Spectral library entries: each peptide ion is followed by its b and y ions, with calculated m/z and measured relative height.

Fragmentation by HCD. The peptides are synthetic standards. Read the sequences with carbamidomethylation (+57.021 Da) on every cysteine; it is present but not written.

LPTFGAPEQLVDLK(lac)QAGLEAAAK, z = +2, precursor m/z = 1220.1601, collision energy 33
- 147.113;153 (y1)
- 211.144;352 (b2)
- 218.150;250 (y2)
- 289.187;235 (y3)
- 312.192;259 (b3)
- 360.224;386 (y4)
- 459.260;106 (b4)
- 489.267;322 (y5)
- 516.282;120 (b5)
- 587.319;441 (b6)
- 602.351;109 (y6)
- 659.372;619 (y7)
- 684.372;29 (b7)
- 730.409;647 (y8)
- 791.430;43 (b14 2+)
- 813.414;40 (b8)
- 858.468;453 (y9)
- 890.978;149 (b16 2+)
- 927.004;138 (y17 2+)
- 941.473;249 (b9)
- 1040.552;96 (b19 2+)
- 1054.557;106 (b10)
- 1058.584;630 (y10)
- 1153.625;208 (b11)
- 1163.618;106 (y22 2+)
- 1171.668;350 (y11)
- 1268.652;248 (b12)
- 1286.695;791 (y12)
- 1381.736;132 (b13)
- 1385.763;607 (y13)
- 1498.848;304 (y14)
- 1581.852;51 (b14)
- 1626.906;112 (y15)
- 1709.911;34 (b15)
- 1755.949;100 (y16)
- 1853.001;999 (y17)
- 1981.060;155 (y19)

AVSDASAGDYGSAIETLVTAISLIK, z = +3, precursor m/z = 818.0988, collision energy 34
- 147.113;403 (y1)
- 171.113;238 (b2)
- 187.144;108 (y3 2+)
- 258.145;999 (b3)
- 260.197;189 (y2)
- 460.313;130 (y4)
- 644.434;195 (y6)
- 745.482;434 (y7)
- 844.550;297 (y8)
- 1058.682;149 (y10)
- 1152.480;159 (b13)

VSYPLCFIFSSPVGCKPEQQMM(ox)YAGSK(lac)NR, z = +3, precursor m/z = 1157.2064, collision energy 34
- 175.119;520 (y1)
- 187.108;247 (b2)
- 289.162;173 (y2)
- 489.278;202 (y3)
- 576.310;155 (y4)
- 633.331;702 (y5)
- 704.369;731 (y6)
- 867.432;586 (y7)
- 878.411;160 (y14 2+)
- 1014.467;386 (y8)
- 1145.508;270 (y9)
- 1273.566;181 (y10)
- 1401.625;169 (y11)
- 1627.720;999 (y13)
- 1685.772;797 (y28 2+)
- 1755.815;312 (y14)

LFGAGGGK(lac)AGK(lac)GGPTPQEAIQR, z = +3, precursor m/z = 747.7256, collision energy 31
- 175.119;228 (y1)
- 261.160;136 (b2)
- 303.178;201 (y2)
- 318.181;194 (b3)
- 372.704;32 (y6 2+)
- 380.703;5 (b8 2+)
- 389.218;24 (b4)
- 416.222;16 (b9 2+)
- 416.262;99 (y3)
- 421.230;582 (y7 2+)
- 446.240;11 (b5)
- 471.754;42 (y8 2+)
- 487.299;120 (y4)
- 503.261;84 (b6)
- 520.280;58 (y9 2+)
- 544.790;9 (b11 2+)
- 548.791;24 (y10 2+)
- 560.283;21 (b7)
- 573.301;31 (b12 2+)
- 577.302;55 (y11 2+)
- 601.812;23 (b13 2+)
- 616.341;195 (y5)
- 650.338;17 (b14 2+)
- 700.862;17 (b15 2+)
- 705.870;14 (y13 2+)
- 744.400;77 (y6)
- 749.388;14 (b16 2+)
- 760.399;68 (b8)
- 813.418;57 (b17 2+)
- 831.436;77 (b9)
- 841.447;999 (y15 2+)
- 841.453;999 (y7)
- 888.457;35 (b10)
- 898.469;27 (y17 2+)
- 1039.553;309 (y9)
- 1088.573;55 (b11)
- 1096.575;107 (y10)
- 1145.595;9 (b12)
- 1153.596;250 (y11)
- 1202.616;36 (b13)
- 1353.712;3 (y12)
- 1400.717;24 (b15)
- 1410.734;32 (y13)
- 1481.771;4 (y14)

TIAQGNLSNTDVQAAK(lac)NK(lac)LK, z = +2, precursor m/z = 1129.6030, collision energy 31
- 147.113;194 (y1)
- 215.139;685 (b2)
- 260.197;226 (y2)
- 286.176;297 (b3)
- 414.235;320 (b4)
- 460.313;278 (y3)
- 471.256;115 (b5)
- 574.356;776 (y4)
- 585.299;190 (b6)
- 680.378;234 (y11 2+)
- 698.383;350 (b7)
- 774.472;653 (y5)
- 780.915;43 (y13 2+)
- 785.415;185 (b8)
- 837.457;35 (y14 2+)
- 842.929;24 (b16 2+)
- 845.509;871 (y6)
- 894.479;66 (y15 2+)
- 899.458;84 (b9)
- 916.546;999 (y7)
- 922.989;102 (y16 2+)
- 987.019;233 (y17 2+)
- 1000.008;32 (b18 2+)
- 1000.506;153 (b10)
- 1022.537;128 (y18 2+)
- 1044.605;881 (y8)
- 1056.550;32 (b19 2+)
- 1079.079;15 (y19 2+)
- 1115.533;158 (b11)
- 1143.673;377 (y9)
- 1214.601;54 (b12)
- 1258.700;479 (y10)
- 1342.660;27 (b13)
- 1359.748;474 (y11)
- 1473.791;517 (y12)
- 1484.734;14 (b15)
- 1560.823;695 (y13)
- 1673.907;109 (y14)
- 1787.950;200 (y15)
- 1844.971;156 (y16)

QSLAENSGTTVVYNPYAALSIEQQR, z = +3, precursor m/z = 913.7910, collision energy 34
- 175.119;908 (y1)
- 216.098;150 (b2)
- 303.178;141 (y2)
- 431.236;169 (y3)
- 560.279;273 (y4)
- 673.363;187 (y5)
- 760.395;403 (y6)
- 873.479;321 (y7)
- 944.516;476 (y8)
- 1015.553;471 (y9)
- 1178.616;154 (y10)
- 1275.669;999 (y11)
- 1389.712;205 (y12)

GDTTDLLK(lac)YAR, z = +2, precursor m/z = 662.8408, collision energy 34
- 173.056;216 (b2)
- 175.119;999 (y1)
- 246.156;205 (y2)
- 274.103;168 (b3)
- 409.219;405 (y3)
- 609.336;684 (y4)
- 716.346;88 (b7)
- 722.420;707 (y5)
- 835.504;360 (y6)
- 950.531;362 (y7)
- 1051.578;93 (y8)

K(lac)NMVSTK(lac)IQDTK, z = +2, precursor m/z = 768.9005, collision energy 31
- 147.113;128 (y1)
- 248.160;210 (y2)
- 315.166;999 (b2)
- 363.187;157 (y3)
- 446.207;873 (b3)
- 453.251;11 (y7 2+)
- 491.246;308 (y4)
- 545.275;73 (b4)
- 604.330;219 (y5)
- 632.307;37 (b5)
- 733.355;12 (b6)
- 804.446;175 (y6)
- 905.494;123 (y7)
- 933.471;12 (b7)
- 992.526;837 (y8)
- 1046.555;11 (b8)
- 1091.594;422 (y9)
- 1174.614;21 (b9)
- 1222.635;335 (y10)
- 1336.678;71 (y11)

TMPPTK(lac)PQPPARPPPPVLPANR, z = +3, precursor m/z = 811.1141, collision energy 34
- 175.119;160 (y1)
- 233.095;76 (b2)
- 432.259;30 (y8 2+)
- 457.252;25 (y4)
- 480.785;14 (y9 2+)
- 529.311;42 (y10 2+)
- 691.407;22 (y13 2+)
- 728.365;9 (b6)
- 739.933;252 (y14 2+)
- 766.457;26 (y7)
- 803.962;28 (y15 2+)
- 825.417;11 (b7)
- 852.489;999 (y16 2+)
- 863.510;28 (y8)
- 931.503;16 (b17 2+)
- 952.547;112 (y17 2+)
- 1003.071;150 (y18 2+)
- 1051.597;447 (y19 2+)
- 1057.615;172 (y10)
- 1100.124;315 (y20 2+)